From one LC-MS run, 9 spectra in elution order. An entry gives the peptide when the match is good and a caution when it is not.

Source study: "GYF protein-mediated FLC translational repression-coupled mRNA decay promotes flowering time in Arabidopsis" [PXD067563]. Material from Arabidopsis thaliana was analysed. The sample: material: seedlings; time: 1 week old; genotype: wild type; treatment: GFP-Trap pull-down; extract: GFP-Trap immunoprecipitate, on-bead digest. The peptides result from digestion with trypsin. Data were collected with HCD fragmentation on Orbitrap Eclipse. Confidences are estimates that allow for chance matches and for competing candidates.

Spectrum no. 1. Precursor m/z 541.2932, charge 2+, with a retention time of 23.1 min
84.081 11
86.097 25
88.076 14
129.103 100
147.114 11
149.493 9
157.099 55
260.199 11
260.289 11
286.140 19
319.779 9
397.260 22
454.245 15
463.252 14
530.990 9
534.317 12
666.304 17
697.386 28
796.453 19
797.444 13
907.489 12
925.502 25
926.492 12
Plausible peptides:
#1 GVEVYHHLK | secure, 99%
Calculated mass: 1080.5716 Da; Specificity: one end was not made by the enzyme; Order not shown by the fragments: G1-V2
Explained peaks: 84.081 = imm. K-NH3, 86.097 = imm. L/I, 129.103 = a2, 147.114 = y1, 157.099 = b2, 260.199 = y2, 286.140 = b3, 397.260 = y3, 454.245 = y7-H2O(2+), 463.252 = y7(2+), 534.317 = y4, 697.386 = y5, 796.453 = y6, 907.489 = y7-H2O, 925.502 = y7

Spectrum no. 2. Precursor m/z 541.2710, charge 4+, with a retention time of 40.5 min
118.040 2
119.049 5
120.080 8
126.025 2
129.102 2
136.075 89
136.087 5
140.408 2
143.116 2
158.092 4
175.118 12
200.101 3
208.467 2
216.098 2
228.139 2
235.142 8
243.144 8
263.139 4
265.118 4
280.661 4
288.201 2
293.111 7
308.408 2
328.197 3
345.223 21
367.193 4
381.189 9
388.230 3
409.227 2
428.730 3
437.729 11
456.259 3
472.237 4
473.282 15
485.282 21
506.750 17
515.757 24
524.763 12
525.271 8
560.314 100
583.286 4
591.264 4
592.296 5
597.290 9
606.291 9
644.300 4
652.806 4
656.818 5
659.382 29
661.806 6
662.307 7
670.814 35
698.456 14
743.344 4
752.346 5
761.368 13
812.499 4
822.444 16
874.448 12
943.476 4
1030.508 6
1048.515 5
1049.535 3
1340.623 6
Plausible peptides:
#1 GTGTHHAVLSSYEYVSQGLR | secure, 99%
Calculated mass: 2161.0552 Da; Specificity: one end was not made by the enzyme; Order not shown by the fragments: G1-G3, T4-H6
Explained peaks: 136.075 = imm. Y, 158.092 = y1-NH3, 175.118 = y1, 216.098 = b3, 235.142 = internal-YV-CO, 263.139 = internal-YV, 265.118 = internal-YE-CO, 280.661 = y5(2+), 288.201 = y2, 293.111 = internal-YE, 328.197 = y3-NH3, 345.223 = y3, 381.189 = b8(2+), 428.730 = b9-H2O(2+), 437.729 = b9(2+), 456.259 = y4-NH3, 472.237 = b10-H2O(2+), 473.282 = y4, 515.757 = b11-H2O(2+), 524.763 = b11(2+), 560.314 = y5, 591.264 = b6, 592.296 = y10-H2O(2+), 597.290 = b12-H2O(2+), 606.291 = b12(2+), 659.382 = y6, 661.806 = b13-H2O(2+), 662.307 = b7, 670.814 = b13(2+), 752.346 = b14(2+), 761.368 = b8, 822.444 = y7, 874.448 = b9, 943.476 = b10-H2O, 1030.508 = b11-H2O, 1048.515 = b11, 1340.623 = b13

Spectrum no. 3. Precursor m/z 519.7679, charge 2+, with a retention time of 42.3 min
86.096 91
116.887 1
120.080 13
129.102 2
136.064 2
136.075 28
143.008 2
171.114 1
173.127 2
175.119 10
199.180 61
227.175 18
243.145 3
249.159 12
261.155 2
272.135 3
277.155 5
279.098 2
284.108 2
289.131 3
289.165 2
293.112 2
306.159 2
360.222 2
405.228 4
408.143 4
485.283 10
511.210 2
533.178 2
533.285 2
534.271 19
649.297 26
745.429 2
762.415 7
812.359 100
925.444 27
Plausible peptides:
#1 ILYDEVMR | secure, 99%
Calculated mass: 1037.5216 Da; Specificity: one end was not made by the enzyme; Order not shown by the fragments: none
Explained peaks: 86.096 = imm. L/I, 136.075 = imm. Y, 175.119 = y1, 199.180 = a2, 227.175 = b2, 249.159 = internal-LY-CO, 277.155 = internal-LY, 279.098 = internal-YD, 289.131 = y2-NH3, 306.159 = y2, 405.228 = y3, 534.271 = y4, 649.297 = y5, 812.359 = y6, 925.444 = y7

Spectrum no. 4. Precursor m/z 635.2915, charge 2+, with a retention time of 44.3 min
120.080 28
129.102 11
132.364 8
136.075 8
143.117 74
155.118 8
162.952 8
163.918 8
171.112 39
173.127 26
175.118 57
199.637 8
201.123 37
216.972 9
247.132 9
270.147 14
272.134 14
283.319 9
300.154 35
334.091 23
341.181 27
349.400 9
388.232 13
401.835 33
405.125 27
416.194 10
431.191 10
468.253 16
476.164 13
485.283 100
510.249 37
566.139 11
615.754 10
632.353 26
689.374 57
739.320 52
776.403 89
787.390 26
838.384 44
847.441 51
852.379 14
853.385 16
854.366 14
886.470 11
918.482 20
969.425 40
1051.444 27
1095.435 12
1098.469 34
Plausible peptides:
#1 AVEMVNDGFMR isolated at M+1 | secure, 99%
Calculated mass: 1267.5689 Da; Order not shown by the fragments: A1-V2, N6-D7, G8-M10
Explained peaks: 120.080 = imm. F, 143.117 = a2, 171.112 = b2, 175.118 = y1, 300.154 = b3, 431.191 = b4, 510.249 = y4, 739.320 = y6, 838.384 = y7, 969.425 = y8, 1098.469 = y9

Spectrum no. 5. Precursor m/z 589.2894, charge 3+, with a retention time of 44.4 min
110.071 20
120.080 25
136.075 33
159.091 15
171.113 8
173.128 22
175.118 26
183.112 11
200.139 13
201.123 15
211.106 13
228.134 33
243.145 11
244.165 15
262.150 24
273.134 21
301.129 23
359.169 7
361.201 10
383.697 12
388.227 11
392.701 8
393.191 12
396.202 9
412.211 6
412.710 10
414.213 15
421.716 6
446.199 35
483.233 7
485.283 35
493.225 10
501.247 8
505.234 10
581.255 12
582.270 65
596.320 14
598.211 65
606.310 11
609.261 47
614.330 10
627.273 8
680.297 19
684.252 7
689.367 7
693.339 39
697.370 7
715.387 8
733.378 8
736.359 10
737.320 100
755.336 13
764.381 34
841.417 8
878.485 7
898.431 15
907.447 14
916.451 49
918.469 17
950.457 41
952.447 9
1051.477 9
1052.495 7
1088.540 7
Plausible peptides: no peptide assigned

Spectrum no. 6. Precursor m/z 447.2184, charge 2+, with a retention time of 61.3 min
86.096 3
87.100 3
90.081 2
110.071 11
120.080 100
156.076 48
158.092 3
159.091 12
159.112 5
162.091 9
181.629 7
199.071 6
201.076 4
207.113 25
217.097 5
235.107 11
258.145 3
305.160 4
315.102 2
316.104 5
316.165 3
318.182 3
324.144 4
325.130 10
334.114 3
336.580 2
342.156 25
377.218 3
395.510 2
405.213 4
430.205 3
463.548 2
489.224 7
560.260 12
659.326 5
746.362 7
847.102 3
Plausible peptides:
#1 FSVAFWH | secure, 99%
Calculated mass: 892.4232 Da; Specificity: one end was not made by the enzyme; Order not shown by the fragments: none
Explained peaks: 110.071 = imm. H, 120.080 = imm. F, 156.076 = y1, 159.091 = imm. W, 207.113 = a2, 217.097 = b2-H2O, 235.107 = b2, 258.145 = internal-SVA, 316.165 = b3-H2O, 318.182 = internal-VAF, 324.144 = y2-H2O, 342.156 = y2, 377.218 = a4, 405.213 = b4, 489.224 = y3, 560.260 = y4, 659.326 = y5, 746.362 = y6

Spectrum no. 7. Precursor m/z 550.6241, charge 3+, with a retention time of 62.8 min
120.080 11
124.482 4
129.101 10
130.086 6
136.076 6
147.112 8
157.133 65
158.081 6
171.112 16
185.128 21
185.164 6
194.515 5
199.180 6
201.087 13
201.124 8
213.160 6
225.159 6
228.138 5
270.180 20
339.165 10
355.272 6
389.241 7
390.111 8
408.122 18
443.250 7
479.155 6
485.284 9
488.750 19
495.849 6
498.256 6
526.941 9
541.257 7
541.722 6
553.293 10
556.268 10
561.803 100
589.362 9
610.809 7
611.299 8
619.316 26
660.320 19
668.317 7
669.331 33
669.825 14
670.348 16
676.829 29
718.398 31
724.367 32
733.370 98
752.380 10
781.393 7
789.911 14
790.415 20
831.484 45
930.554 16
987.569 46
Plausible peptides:
#1 ALLDDPVFRPLVEK with a calcium ion in place of two protons (+37.947 Da); the site is not settled | uncertain, 40%
Explained peaks: 120.080 = imm. F, 129.101 = y1-H2O, 130.086 = y1-NH3, 147.112 = y1, 157.133 = a2, 185.128 = b2, 185.164 = internal-LV-CO, 213.160 = internal-LV, 526.941 = y13(3+), 553.293 = y9-NH3(2+), 561.803 = y9(2+), 619.316 = y10(2+), 668.317 = y11-NH3(2+), 676.829 = y11(2+), 724.367 = y12-H2O(2+), 733.370 = y12(2+), 752.380 = b13(2+), 781.393 = y13-NH3(2+), 789.911 = y13(2+), 790.415 = y13(2+) M+1

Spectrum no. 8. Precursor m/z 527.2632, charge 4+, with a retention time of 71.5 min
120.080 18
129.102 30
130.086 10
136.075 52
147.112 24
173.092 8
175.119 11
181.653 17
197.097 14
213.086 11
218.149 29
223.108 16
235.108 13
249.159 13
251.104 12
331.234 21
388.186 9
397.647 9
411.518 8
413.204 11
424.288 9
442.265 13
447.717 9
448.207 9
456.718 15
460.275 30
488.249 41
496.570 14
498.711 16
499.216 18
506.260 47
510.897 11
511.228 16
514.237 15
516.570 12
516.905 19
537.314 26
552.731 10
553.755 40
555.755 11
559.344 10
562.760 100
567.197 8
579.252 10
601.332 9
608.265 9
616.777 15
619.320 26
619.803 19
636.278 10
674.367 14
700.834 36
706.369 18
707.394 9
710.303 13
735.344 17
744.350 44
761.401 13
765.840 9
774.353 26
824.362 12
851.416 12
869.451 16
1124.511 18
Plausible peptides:
#1 KFETLSYLPDLSDVELAK with a calcium ion in place of two protons (+37.947 Da); the site is not settled | probable, 90%
Explained peaks: 120.080 = imm. F, 129.102 = y1-H2O, 130.086 = y1-NH3, 136.075 = imm. Y, 147.112 = y1, 218.149 = y2, 223.108 = internal-SY-CO, 251.104 = internal-SY, 331.234 = y3, 388.186 = b3-NH3, 442.265 = y4-H2O, 460.275 = y4, 488.249 = b4-H2O, 506.260 = b4, 514.237 = y9(2+), 553.755 = y10-H2O(2+), 559.344 = y5, 562.760 = y10(2+), 601.332 = b5-H2O, 608.265 = b10-NH3(2+), 616.777 = b10(2+), 674.367 = y6, 700.834 = y12(2+), 706.369 = b6, 735.344 = y13-H2O(2+), 744.350 = y13(2+), 761.401 = y7, 765.840 = b13-NH3(2+), 774.353 = b13(2+), 851.416 = y15(2+), 1124.511 = y10

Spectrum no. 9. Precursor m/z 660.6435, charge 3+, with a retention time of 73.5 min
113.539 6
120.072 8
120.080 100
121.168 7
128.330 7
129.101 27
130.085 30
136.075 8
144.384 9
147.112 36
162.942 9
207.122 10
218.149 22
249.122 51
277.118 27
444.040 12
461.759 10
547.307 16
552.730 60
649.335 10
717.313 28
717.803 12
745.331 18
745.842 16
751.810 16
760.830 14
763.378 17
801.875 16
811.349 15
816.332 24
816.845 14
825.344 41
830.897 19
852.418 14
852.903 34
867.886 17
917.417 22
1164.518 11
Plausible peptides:
#1 FETLSYLPDLTDSELAK plus a calcium ion in place of two protons (+37.947 Da), site not determined | uncertain, 40%
Explained peaks: 120.080 = imm. F, 129.101 = y1-H2O, 130.085 = y1-NH3, 136.075 = imm. Y, 147.112 = y1, 218.149 = y2, 249.122 = a2, 277.118 = b2, 547.307 = y5, 745.331 = y13(2+), 763.378 = y7, 801.875 = y14(2+)